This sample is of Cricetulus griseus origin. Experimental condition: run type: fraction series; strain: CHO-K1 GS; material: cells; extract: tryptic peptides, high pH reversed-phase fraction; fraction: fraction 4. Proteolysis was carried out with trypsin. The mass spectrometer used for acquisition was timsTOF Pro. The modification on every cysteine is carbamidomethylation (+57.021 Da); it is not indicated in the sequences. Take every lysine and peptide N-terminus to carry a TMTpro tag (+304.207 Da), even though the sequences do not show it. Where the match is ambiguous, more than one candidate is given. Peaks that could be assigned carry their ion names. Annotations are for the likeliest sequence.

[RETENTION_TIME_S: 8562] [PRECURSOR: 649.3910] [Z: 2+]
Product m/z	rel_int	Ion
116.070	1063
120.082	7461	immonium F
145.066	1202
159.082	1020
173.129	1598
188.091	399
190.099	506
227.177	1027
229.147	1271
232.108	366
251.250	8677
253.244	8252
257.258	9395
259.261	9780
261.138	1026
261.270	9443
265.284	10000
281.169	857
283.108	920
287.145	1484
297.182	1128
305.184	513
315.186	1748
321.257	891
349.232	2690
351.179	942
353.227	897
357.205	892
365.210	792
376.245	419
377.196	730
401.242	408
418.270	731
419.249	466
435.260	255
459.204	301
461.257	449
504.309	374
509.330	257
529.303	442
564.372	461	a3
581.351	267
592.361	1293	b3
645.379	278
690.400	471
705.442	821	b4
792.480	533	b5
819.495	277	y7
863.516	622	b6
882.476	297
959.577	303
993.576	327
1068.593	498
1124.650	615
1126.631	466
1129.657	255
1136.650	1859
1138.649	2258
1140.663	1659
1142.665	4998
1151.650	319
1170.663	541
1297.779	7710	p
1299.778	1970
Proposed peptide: SSLISALFR
ID confidence: 90%
Formula: C53[13C]7H101N13[15N]2O16 | Error: -4.0 ppm | Intensity explained: 16%